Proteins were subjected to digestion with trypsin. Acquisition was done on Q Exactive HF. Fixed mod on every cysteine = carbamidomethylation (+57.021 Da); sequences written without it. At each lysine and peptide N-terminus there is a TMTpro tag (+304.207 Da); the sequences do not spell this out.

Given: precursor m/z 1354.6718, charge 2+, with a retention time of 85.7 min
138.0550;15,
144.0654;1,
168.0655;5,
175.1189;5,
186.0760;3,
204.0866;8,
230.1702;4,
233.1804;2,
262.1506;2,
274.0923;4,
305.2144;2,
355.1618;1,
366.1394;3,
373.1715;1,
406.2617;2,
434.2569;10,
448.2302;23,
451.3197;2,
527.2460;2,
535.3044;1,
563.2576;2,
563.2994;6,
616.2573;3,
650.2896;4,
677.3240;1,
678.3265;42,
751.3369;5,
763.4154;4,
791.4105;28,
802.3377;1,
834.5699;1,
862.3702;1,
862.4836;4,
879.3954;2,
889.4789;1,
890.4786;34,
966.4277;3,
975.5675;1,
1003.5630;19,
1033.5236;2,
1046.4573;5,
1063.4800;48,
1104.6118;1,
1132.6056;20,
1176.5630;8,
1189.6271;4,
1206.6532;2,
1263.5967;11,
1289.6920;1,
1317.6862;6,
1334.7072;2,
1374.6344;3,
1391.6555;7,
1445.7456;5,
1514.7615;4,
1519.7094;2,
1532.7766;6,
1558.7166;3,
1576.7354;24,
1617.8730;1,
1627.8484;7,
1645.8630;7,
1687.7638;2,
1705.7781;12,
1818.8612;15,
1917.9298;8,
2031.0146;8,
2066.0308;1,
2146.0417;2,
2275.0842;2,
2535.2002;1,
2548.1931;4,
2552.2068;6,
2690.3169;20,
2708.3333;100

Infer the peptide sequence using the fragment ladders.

The precursor sits at m/z 1354.6718 with charge 2+, so the neutral mass is 2707.329 Da.

Reading the y ions from the C-terminus, with water plus a proton (19.018) as the start:
y1 175.1189: +156.1011 = R
y2 262.1506: +87.0317 = S
y3 448.2302: +186.0796 = W
y4 563.2576: +115.0274 = D
y5 650.2896: +87.0320 = S
y6 751.3369: +101.0473 = T
y7 879.3954: +128.0585 = Q
y8 966.4277: +87.0323 = S
y9 1063.4800: +97.0523 = P
y10 1176.5630: +113.0830 = L/I
y11 1263.5967: +87.0337 = S
y12 1391.6555: +128.0588 = Q
y13 1519.7094: +128.0539 = Q
y14 1576.7354: +57.0260 = G
y15 1705.7781: +129.0427 = E
y16 1818.8612: +113.0831 = L/I
y17 1917.9298: +99.0686 = V
y18 2031.0146: +113.0848 = L/I
y20 2275.0842: +244.0696 = a gap (could be D + E, or M(+15.99) + P, in either order)
MH+ exceeds the last y ion by 433.25, corresponding to E with the terminal +304.21

b series, read from the N-terminus, starting from a proton (1.007):
b1 434.2569: +433.2496 = E with the terminal +304.21
b2 563.2994: +129.0425 = E
b3 678.3265: +115.0271 = D
b4 791.4105: +113.0840 = L/I
b5 890.4786: +99.0681 = V
b6 1003.5630: +113.0844 = L/I
b7 1132.6056: +129.0426 = E
b8 1189.6271: +57.0215 = G
b9 1317.6862: +128.0591 = Q
b10 1445.7456: +128.0594 = Q
b11 1532.7766: +87.0310 = S
b12 1645.8630: +113.0864 = L/I

It matches EEDIVLEGQQSLPSQTSDWSR, which is 2707.326 Da by calculation. Telling L from I takes more than these masses.

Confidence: firm
Labelled peaks:
y1: 175.1189
y2: 262.1506
cleaved tag: 305.2144
a1: 406.2617
b1: 434.2569
y3: 448.2302
a2: 535.3044
y4: 563.2576
b2: 563.2994
internal PSQTSD: 616.2573
y5: 650.2896
b3: 678.3265
y6: 751.3369
a4: 763.4154
b4: 791.4105
y7-NH3: 862.3702
a5: 862.4836
y7: 879.3954
b5: 890.4786
y8: 966.4277
a6: 975.5675
b6: 1003.5630
y9-NH3: 1046.4573
y9: 1063.4800
a7: 1104.6118
b7: 1132.6056
y10: 1176.5630
b8: 1189.6271
y11: 1263.5967
a9: 1289.6920
b9: 1317.6862
y12-NH3: 1374.6344
y12: 1391.6555
b10: 1445.7456
b11-H2O: 1514.7615
y13: 1519.7094
b11: 1532.7766
y14-H2O: 1558.7166
y14: 1576.7354
a12: 1617.8730
b12-H2O: 1627.8484
b12: 1645.8630
y15-H2O: 1687.7638
y15: 1705.7781
y16: 1818.8612
y17: 1917.9298
y18: 2031.0146
y20: 2275.0842
prec: 2708.3333